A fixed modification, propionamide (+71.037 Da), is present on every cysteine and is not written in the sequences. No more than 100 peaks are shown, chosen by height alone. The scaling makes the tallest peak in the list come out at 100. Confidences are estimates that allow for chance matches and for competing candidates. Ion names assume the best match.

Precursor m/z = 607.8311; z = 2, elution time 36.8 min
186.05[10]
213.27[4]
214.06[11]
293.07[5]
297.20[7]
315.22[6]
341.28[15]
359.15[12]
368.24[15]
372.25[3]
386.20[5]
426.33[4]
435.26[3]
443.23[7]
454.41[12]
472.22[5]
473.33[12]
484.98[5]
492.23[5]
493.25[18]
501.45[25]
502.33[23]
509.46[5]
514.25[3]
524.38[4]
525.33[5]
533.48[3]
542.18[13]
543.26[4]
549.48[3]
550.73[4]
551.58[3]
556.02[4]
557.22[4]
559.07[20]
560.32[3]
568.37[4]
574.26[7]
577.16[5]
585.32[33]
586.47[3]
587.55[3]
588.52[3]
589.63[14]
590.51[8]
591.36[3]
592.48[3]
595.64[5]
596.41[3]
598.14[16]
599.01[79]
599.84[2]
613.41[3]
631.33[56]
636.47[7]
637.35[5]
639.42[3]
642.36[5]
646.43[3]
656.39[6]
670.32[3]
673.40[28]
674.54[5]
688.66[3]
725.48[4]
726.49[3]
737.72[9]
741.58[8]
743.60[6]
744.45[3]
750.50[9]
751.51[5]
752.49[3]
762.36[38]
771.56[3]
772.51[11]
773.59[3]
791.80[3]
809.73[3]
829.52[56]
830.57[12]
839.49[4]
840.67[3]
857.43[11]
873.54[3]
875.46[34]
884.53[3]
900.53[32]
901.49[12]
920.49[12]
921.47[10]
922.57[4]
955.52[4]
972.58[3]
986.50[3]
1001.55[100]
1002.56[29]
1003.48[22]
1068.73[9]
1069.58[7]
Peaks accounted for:
* 186.05 = a2
* 214.06 = b2
* 297.20 = b3-H2O
* 315.22 = b3
* 368.24 = b4-H2O
* 386.20 = b4
* 443.23 = b5
* 501.45 = y10²⁺
* 524.38 = b6-H2O
* 525.33 = b6-NH3
* 599.01 = precursor-H2O²⁺
* 639.42 = b7-NH3
* 673.40 = y6
* 674.54 = y6 13C
* 772.51 = y7
* 773.59 = y7 13C
* 829.52 = y8
* 830.57 = y8 13C
* 884.53 = b9
* 900.53 = y9
* 901.49 = y9 13C
* 955.52 = b10
* 1001.55 = y10
* 1002.56 = y10 13C
Potential peptides:
* NVTAGVNPMALK [very high]
Mods: none
Chemical formula: C52H91N15O16S
Monoisotopic mass: 1213.6489 Da
Precursor mass error: -1.0 ppm
Share of listed intensity explained: 43%
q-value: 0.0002

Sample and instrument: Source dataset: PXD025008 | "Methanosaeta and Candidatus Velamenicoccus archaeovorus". The sample: run type: fraction series; organism: Methanosaeta and Candidatus Velamenicoccus archaeovorus (enrichment culture); material: cells; medium: methanogenic medium with limonene as carbon source; extract: 10 000 S pellet (10kS cells); fraction: gel slice 02. Digest: trypsin. Mass spectrometer LTQ Orbitrap Velos, fragmentation CID. Fragment masses are of low resolution, good to about 0.5 m/z.